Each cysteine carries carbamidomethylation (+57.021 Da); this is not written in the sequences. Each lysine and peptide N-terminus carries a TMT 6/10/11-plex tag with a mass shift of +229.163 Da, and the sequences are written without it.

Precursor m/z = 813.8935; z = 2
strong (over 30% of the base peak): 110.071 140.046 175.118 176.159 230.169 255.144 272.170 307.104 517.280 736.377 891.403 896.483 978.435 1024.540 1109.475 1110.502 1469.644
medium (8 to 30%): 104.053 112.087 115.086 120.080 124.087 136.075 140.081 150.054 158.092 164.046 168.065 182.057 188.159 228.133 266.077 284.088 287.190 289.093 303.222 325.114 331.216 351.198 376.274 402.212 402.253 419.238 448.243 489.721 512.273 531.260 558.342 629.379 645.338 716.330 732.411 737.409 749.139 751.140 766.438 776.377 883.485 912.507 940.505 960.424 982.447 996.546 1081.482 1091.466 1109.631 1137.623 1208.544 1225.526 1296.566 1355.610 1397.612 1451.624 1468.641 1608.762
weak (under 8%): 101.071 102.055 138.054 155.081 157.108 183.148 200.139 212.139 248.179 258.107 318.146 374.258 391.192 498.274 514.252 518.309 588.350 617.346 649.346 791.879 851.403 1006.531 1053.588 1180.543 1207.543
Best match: TADQMDSMVFPR (99%)
Precursor mass error: -1.2 ppm | Share of listed intensity explained: 46% | Protein match: beta-N-acetylhexosaminidase (NEMVEDRAFT_v1g200451, A7RQ54) | Residues: 474-485 | Protein's organism: Nematostella vectensis | Neutral mass: 1625.772 Da
Assignments: 175.118 y_1; 272.170 y_2; 419.238 y_3; 518.309 y_4; 649.346 y_5; 736.377 y_6; 851.403 y_7; 982.447 y_8; 1110.502 y_9; 1225.526 y_10; 1296.566 y_11; 331.216 b_1; 402.253 b_2; 517.280 b_3; 645.338 b_4; 776.377 b_5; 891.403 b_6; 978.435 b_7; 1109.475 b_8; 1208.544 b_9; 1355.610 b_10; 157.108 y_1-H2O; 158.092 y_1-NH3; 255.144 y_2-NH3; 402.212 y_3-NH3; 960.424 b_7-H2O; 1091.466 b_8-H2O; 303.222 a_1; 374.258 a_2; 617.346 a_4; 1081.482 a_8; 1180.543 a_9; 318.146 SMV internal; 101.071 Imm-Q; 104.053 Imm-M; 112.087 Imm-R-NH3; 120.080 Imm-F; 230.169 whole tag

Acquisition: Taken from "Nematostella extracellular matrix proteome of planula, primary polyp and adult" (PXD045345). Species: Nematostella vectensis. Proteolytic enzyme: trypsin. Mass spectrometer used: Q Exactive.